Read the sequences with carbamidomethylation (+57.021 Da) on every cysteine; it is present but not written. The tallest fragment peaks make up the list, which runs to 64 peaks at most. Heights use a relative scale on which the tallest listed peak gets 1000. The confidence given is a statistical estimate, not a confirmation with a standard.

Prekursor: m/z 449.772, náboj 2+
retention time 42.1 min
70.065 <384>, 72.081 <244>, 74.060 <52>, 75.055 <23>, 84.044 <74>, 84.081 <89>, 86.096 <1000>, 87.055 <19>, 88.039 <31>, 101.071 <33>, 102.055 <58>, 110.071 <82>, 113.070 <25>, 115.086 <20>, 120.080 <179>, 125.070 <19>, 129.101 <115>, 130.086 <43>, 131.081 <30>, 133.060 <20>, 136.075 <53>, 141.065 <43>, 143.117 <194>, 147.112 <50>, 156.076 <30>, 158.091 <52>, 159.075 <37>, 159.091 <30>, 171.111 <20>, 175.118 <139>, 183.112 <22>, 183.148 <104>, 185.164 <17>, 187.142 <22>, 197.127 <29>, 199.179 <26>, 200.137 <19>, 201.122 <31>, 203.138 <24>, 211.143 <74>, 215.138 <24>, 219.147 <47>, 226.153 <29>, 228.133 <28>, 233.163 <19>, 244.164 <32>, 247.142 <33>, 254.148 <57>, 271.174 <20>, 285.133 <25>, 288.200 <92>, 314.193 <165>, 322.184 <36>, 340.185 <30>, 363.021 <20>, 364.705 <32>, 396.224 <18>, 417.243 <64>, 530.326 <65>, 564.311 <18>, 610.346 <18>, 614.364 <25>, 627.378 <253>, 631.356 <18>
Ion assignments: immonium L/I at 86.096, immonium P at 70.065, y5 at 627.378, y5++ at 314.193, y1 at 175.118, int LP-CO at 183.148, y2 at 288.200, immonium E-H2O at 84.044, int LP at 211.143, y4 at 530.326, y3 at 417.243, immonium E at 102.055, b3-H2O at 254.148, y1-NH3 at 158.091, immonium T at 74.060, b2-H2O at 141.065, b2 at 159.075, a3 at 244.164, int PIE at 340.185, a2 at 131.081, int TL-H2O at 197.127, int TL at 215.138, int TL-CO at 187.142, y2-NH3 at 271.174, y5-NH3 at 610.346
ID: GTLPIEIR, 99%
Mods: none
Molecular formula: C40H71N11O12
Calculated monoisotopic mass: 897.5284 Da
Explained intensity: 62%
Bond coverage: 6 of 7
Protein: C2 domain-containing protein (PHATRDRAFT_50272, B7GDI8)
Position in protein: 625-632
Protein's organism: Phaeodactylum tricornutum

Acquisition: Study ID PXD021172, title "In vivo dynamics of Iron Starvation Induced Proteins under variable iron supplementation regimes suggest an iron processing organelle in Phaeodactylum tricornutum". Sample source (organism): Phaeodactylum tricornutum. Experimental condition: material: cells. Digestion of the proteins employed trypsin. Spectra were acquired on Q Exactive Plus.